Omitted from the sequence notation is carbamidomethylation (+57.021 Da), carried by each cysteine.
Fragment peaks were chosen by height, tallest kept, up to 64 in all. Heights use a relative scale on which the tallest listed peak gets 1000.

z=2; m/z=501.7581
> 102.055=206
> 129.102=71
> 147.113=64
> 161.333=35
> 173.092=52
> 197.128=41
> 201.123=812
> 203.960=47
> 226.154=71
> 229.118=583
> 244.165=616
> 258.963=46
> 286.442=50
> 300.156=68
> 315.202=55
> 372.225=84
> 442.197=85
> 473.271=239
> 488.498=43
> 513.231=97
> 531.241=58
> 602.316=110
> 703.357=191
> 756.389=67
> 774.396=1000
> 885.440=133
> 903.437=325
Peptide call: VEATETGAPK
How sure: 99%
Could also be: none in contention
Intensity explained: 90% | Cleavages seen: 9 of 9 | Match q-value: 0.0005 | Protein match: ATP synthase subunit gamma, mitochondrial (ATP3, P38077) | Precursor neutral mass: 1001.502 Da | Peptide ends: one end was not made by the enzyme | Order not shown by the fragments: none
Fragment annotation: 774.396 -> y8 | 201.123 -> a2 | 244.165 -> y2 | 229.118 -> b2 | 903.437 -> y9 | 473.271 -> y5 | 102.055 -> imm. E | 703.357 -> y7 | 885.440 -> y9-H2O | 602.316 -> y6 | 372.225 -> y4 | 226.154 -> y2-H2O | 129.102 -> y1-H2O | 300.156 -> b3 | 756.389 -> y8-H2O | 147.113 -> y1 | 315.202 -> y3 | 173.092 -> int AT

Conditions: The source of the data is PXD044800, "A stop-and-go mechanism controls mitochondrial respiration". Material from Saccharomyces cerevisiae was analysed. Sample details: material: mitochondria. Protease for the digest: trypsin. Which instrument? Orbitrap Exploris 480.